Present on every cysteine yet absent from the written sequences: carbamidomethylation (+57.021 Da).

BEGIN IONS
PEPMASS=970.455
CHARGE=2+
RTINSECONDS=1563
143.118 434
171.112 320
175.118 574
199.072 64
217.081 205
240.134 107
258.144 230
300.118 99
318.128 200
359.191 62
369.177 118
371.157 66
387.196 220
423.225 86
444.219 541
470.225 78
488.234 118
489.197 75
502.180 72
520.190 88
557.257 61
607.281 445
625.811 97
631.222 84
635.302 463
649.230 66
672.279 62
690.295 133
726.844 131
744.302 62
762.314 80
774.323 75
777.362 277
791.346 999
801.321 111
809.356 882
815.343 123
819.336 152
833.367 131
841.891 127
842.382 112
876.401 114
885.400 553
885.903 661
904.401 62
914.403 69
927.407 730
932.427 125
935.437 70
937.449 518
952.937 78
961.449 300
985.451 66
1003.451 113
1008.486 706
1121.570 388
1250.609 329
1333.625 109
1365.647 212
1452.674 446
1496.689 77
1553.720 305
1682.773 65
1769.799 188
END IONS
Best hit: AVSETSDELAKW[Oxidation]YGPDR [good, 90%]
Modified residues: oxidation on W12
Calculated monoisotopic mass: 1938.8959 Da
Intensity explained: 83%
Backbone bonds with an ion: 13 of 16
Precursor neutral mass: 1938.895 Da
Order taken from the database: A1-V2, E4-T5, P15-D16
Labelled peaks:
143.118,a2
171.112,b2
175.118,y1
199.072,int SE-H2O
217.081,int SE
240.134,b3-H2O
258.144,b3
300.118,int SET-H2O
318.128,int SET
369.177,b4-H2O
387.196,y3
444.219,y4
470.225,b5-H2O
488.234,b5
557.257,b6-H2O
607.281,y5
625.811,y10^2+
672.279,b7-H2O
690.295,b7
726.844,y12^2+
777.362,b14^2+
791.346,y6-H2O
801.321,b8-H2O
809.356,y6
819.336,b8
833.367,y14-NH3^2+
841.891,y14^2+
876.401,y15-H2O^2+
885.400,y15^2+
885.903,y15^2+ isotope
914.403,b9-H2O
932.427,b9
937.449,y7
961.449,precursor-H2O^2+
985.451,b10-H2O
1003.451,b10
1008.486,y8
1121.570,y9
1250.609,y10
1333.625,b12
1365.647,y11
1452.674,y12
1496.689,b13
1553.720,b14
1682.773,y14
1769.799,y15

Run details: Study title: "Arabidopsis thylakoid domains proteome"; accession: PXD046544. This sample is of Arabidopsis thaliana origin. Conditions of this sample: strain: Col-0; genotype: wild type; material: thylakoid grana fraction. The digest was prepared with trypsin. Instrument: Q Exactive; fragmentation: HCD.